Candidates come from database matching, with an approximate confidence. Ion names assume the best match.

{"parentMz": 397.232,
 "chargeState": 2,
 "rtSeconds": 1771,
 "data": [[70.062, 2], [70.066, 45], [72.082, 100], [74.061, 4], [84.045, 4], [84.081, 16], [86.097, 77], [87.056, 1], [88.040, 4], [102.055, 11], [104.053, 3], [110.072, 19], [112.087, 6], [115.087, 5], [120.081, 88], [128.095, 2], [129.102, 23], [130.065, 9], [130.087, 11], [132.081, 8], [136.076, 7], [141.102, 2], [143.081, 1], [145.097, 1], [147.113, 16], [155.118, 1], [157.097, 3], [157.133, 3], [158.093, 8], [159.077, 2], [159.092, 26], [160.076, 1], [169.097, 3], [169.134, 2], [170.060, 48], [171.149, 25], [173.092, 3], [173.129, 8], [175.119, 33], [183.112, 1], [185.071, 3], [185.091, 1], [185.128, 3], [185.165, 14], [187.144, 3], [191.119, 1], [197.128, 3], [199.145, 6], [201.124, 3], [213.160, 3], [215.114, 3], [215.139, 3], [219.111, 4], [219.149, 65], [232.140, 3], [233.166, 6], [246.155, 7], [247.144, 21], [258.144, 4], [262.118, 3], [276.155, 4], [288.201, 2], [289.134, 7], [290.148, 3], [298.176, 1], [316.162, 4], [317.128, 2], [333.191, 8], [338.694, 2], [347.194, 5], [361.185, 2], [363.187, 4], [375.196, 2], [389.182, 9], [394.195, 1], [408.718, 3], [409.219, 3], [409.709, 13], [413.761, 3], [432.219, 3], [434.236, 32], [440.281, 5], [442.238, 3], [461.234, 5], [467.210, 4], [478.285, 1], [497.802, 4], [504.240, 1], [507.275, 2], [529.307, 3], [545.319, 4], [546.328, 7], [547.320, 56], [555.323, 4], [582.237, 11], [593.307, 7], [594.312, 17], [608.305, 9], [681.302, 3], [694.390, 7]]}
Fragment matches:
y1 +R: 175.119
y2 +G: 232.140
y3 +T: 333.191
y4 +T: 434.236
y5 +L: 547.320
y6 +F: 694.390
b2 +VF: 247.144
y1-17: 158.093
y2-17: 215.114
y3-17: 316.162
y5-18: 529.307
y6-18^2: 338.694
a2: 219.149
internal TG: 159.077
internal LT-28: 187.144
internal LT-18: 197.128
internal LT: 215.139
immonium V: 72.082
immonium T: 74.061
immonium L/I: 86.097
immonium R-17: 112.087
immonium F: 120.081
Possible peptides:
1. VFLTTGR | 99%
Formula: C36H60N10O10
Theoretical neutral mass: 792.4494 Da
Intensity explained: 50%
Backbone bonds with an ion: 6 of 6
Organism: Frankia alni

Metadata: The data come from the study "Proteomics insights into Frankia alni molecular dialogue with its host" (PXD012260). Organism: Frankia alni ACN14a. Sample details: strain: ACN14a. Proteins were cut into peptides with trypsin. Which instrument? Q Exactive.